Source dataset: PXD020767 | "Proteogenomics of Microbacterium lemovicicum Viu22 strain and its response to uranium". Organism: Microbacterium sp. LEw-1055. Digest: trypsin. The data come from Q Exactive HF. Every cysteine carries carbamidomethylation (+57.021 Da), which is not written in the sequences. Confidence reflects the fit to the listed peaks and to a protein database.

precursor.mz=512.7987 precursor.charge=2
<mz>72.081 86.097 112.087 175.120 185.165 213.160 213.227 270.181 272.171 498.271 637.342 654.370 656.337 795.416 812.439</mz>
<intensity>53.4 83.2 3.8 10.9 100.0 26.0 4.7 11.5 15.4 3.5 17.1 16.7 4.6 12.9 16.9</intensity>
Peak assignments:
immonium V	72.081
immonium L/I	86.097
immonium R-NH3	112.087
y1	175.120
a2	185.165
b2	213.160
b3	270.181
y2	272.171
y5-NH3	637.342
y5	654.370
y7-NH3	795.416
y7	812.439
First choice: VIGTPERPR - almost certain
Molecular formula: C44H77N15O13
Theoretical neutral mass: 1023.5825 Da
Error: +0.3 ppm
Matched intensity: 97%
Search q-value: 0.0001
Order not fixed by the main ion series: V1-I2, P5-R7